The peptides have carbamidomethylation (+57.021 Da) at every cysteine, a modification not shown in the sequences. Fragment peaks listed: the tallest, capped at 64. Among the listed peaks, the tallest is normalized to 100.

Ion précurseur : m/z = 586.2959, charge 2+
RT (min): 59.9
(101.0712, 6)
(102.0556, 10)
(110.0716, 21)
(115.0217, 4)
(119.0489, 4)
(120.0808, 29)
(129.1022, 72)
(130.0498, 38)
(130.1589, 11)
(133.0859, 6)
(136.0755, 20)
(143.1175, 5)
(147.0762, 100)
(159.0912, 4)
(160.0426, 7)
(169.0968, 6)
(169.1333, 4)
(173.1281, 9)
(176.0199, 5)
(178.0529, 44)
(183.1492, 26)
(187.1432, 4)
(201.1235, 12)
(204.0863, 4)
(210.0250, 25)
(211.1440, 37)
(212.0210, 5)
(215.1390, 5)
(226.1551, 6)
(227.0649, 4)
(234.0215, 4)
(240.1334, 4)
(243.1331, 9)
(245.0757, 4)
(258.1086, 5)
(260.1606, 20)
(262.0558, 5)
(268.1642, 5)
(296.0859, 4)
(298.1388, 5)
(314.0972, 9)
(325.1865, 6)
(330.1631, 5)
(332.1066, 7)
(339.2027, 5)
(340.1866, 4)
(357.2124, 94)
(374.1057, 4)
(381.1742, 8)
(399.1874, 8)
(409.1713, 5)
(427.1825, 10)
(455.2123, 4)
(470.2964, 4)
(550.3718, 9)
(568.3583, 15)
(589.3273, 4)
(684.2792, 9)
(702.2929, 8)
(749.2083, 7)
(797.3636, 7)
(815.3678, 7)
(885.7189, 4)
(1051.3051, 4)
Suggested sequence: EDSLEAGLPLQ
Confidence: very high, 99%
Precursor error: +0.4 ppm | Measured neutral mass: 1170.577 Da | Termini: one end was not made by the enzyme | Residues whose order the peaks leave open: E1-D2, L4-G7
Explained peaks: immonium Q 101.07, a1 102.06, y1-NH3 130.05, y1 147.08, SL-CO internal 173.13, LP-CO internal 183.15, SL internal 201.12, LP internal 211.14, b2-H2O 227.06, y2-NH3 243.13, b2 245.08, EAG internal 258.11, y2 260.16, GLP internal 268.16, b3-H2O 314.10, SLE internal 330.16, b3 332.11, y3-H2O 339.20, y3-NH3 340.19, y3 357.21, b4-H2O 427.18, y4 470.30, b7-H2O 684.28, b7 702.29, b8-H2O 797.36, b8 815.37

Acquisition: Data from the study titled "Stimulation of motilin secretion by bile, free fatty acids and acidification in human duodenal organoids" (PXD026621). The sample material stems from Homo sapiens. The study characterises human duodenal motilin-expressing M-cells using CRISPR-engineered MLN-Venus reporter organoids. Venus-positive and Venus-negative cells were purified by FACS from differentiated organoids and their peptide content was profiled by LC-MS/MS peptidomics. The peptides come from proteins digested with trypsin. Spectra were acquired on Q Exactive.